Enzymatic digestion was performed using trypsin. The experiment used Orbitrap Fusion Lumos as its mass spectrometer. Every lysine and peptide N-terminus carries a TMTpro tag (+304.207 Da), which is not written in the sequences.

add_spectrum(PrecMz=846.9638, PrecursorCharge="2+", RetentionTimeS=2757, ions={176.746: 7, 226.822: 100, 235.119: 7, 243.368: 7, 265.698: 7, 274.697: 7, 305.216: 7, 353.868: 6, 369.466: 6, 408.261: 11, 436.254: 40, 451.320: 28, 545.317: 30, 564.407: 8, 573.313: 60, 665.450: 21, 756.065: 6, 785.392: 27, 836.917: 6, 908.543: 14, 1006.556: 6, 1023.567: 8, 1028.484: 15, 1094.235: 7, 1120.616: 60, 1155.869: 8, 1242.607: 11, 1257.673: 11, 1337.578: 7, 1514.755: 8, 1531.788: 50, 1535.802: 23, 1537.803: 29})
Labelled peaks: {"451.320": "y1", "564.407": "y2", "665.450": "y3", "908.543": "y5", "1023.567": "y6", "1120.616": "y7", "1257.673": "y8", "436.254": "b1", "573.313": "b2", "785.392": "b4", "1028.484": "b6", "1242.607": "b8", "408.261": "a1", "545.317": "a2", "235.119": "int. HP", "305.216": "intact tag"}
Candidates:
  MHPDQDTLK	99%
Mods: only the fixed ones
Elemental formula: C61[13C]14H123N15[15N]4O22S
Theoretical neutral mass: 1691.9162 Da
Measured neutral mass: 1691.913 Da